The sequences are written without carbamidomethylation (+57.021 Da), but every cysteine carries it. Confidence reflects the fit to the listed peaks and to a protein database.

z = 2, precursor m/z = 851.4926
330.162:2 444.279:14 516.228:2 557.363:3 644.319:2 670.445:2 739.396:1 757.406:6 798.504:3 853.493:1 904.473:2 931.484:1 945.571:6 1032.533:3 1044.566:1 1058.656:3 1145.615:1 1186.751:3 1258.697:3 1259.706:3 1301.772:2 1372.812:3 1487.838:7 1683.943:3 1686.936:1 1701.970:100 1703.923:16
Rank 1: TLDADKIFQLLPVTK
Confidence: high
Calculated mass: 1700.9713 Da; Bonds covered: 10 of 14; Order not shown by the fragments: T1-L2, P12-K15
Fragment assignments: b3 = 330.162, y4 = 444.279, b5 = 516.228, y5 = 557.363, b6 = 644.319, y6 = 670.445, b7-18 = 739.396, b7 = 757.406, y7 = 798.504, b8 = 904.473, y8 = 945.571, b9 = 1032.533, y9 = 1058.656, b10 = 1145.615, y10 = 1186.751, b11 = 1258.697, b11 iso1 = 1259.706, y11 = 1301.772, y12 = 1372.812, y13 = 1487.838, p = 1701.970

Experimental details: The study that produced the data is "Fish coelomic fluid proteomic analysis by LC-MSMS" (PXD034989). The digesting enzyme was trypsin. Data were collected on timsTOF Pro.